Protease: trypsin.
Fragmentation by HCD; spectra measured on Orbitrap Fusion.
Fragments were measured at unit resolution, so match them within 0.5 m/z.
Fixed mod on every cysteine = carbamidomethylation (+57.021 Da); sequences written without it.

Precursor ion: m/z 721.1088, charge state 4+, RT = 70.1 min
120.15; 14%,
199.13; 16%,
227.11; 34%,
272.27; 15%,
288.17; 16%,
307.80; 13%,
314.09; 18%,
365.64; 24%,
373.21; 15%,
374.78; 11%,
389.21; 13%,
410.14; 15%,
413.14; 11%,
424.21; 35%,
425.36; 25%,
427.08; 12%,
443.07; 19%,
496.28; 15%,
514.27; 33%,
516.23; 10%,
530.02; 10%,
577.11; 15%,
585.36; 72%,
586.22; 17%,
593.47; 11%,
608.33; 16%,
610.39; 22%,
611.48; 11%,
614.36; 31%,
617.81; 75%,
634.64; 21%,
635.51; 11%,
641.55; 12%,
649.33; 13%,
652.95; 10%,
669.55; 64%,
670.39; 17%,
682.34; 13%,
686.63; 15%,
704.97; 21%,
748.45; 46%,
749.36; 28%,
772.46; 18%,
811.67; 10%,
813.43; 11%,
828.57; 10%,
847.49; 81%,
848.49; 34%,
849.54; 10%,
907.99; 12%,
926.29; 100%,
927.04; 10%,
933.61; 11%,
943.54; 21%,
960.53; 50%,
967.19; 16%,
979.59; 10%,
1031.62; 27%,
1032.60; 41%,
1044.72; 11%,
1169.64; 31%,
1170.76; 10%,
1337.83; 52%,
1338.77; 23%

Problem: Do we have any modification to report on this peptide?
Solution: No modification to report.

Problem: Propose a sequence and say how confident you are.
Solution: RDFETVVLAPESEAPAPEDAFNAHLR (almost certain, 99%)

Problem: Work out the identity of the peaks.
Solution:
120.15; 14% [imm. F],
199.13; 16% [?],
227.11; 34% [?],
272.27; 15% [b2],
288.17; 16% [y2],
307.80; 13% [?],
314.09; 18% [?],
365.64; 24% [?],
373.21; 15% [?],
374.78; 11% [b6^2+],
389.21; 13% [?],
410.14; 15% [?],
413.14; 11% [?],
424.21; 35% [b7^2+],
425.36; 25% [y3],
427.08; 12% [?],
443.07; 19% [?],
496.28; 15% [y4],
514.27; 33% [?],
516.23; 10% [?],
530.02; 10% [?],
577.11; 15% [?],
585.36; 72% [y16^3+ or y10^2+],
586.22; 17% [?],
593.47; 11% [?],
608.33; 16% [?],
610.39; 22% [y5],
611.48; 11% [y5 isotope],
614.36; 31% [?],
617.81; 75% [y17^3+],
634.64; 21% [?],
635.51; 11% [?],
641.55; 12% [y18^3+],
649.33; 13% [b5],
652.95; 10% [?],
669.55; 64% [y12^2+],
670.39; 17% [?],
682.34; 13% [?],
686.63; 15% [?],
704.97; 21% [y13^2+],
748.45; 46% [b6],
749.36; 28% [b6 isotope],
772.46; 18% [?],
811.67; 10% [?],
813.43; 11% [?],
828.57; 10% [y7],
847.49; 81% [b7],
848.49; 34% [b7 isotope],
849.54; 10% [?],
907.99; 12% [?],
926.29; 100% [y17^2+],
927.04; 10% [?],
933.61; 11% [?],
943.54; 21% [y8],
960.53; 50% [b8],
967.19; 16% [?],
979.59; 10% [?],
1031.62; 27% [b9],
1032.60; 41% [?],
1044.72; 11% [?],
1169.64; 31% [y10],
1170.76; 10% [y10 isotope],
1337.83; 52% [y12],
1338.77; 23% [y12 isotope]